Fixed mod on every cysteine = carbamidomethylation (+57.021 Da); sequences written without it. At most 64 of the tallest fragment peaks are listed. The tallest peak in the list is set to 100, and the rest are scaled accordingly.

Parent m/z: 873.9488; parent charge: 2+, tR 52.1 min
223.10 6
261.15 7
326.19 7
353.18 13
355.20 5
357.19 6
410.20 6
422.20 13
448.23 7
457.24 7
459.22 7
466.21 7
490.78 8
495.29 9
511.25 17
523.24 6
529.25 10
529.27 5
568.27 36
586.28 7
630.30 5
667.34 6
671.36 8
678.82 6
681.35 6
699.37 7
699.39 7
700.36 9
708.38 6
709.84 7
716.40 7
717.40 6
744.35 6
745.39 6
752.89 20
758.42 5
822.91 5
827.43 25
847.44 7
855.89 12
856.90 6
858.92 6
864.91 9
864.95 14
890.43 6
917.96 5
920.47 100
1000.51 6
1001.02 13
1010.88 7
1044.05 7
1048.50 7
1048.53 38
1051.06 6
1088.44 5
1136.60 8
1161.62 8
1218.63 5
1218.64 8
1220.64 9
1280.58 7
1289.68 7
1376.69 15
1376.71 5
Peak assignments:
448.23: y3 +ICR
708.38: y5 +FL
920.47: y7 +PD
1048.53: y8 +Q
1161.62: y9 +L
1218.63: y10 +G
1289.68: y11 +A
1376.69: y12 +S
752.89: y13 2+ +Q
529.27: b5
586.28: b6 +G
699.37: b7 +L
827.43: b8 +Q
353.18: b3-H2O
511.25: b5-H2O
568.27: b6-H2O
681.35: b7-H2O
864.95: prec-H2O 2+
Rank 1: ELQSAGLQPDFLICR [almost certain, 99%]
Formula: C76H123N21O24S | Calculated monoisotopic mass: 1745.8771 Da | Precursor mass error: +3.4 ppm | Matched intensity: 51% | Bonds covered: 9 of 14 | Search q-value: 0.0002 | Precursor neutral mass: 1745.883 Da

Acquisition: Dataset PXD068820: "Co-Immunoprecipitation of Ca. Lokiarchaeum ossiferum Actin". The sample was taken from Candidatus Lokiarchaeum ossiferum. The sample: material: formaldehyde-crosslinked cell lysate; treatment: IgG beads (control); extract: immunoprecipitation, on-bead digest. Protease used: trypsin. MS used: timsTOF HT.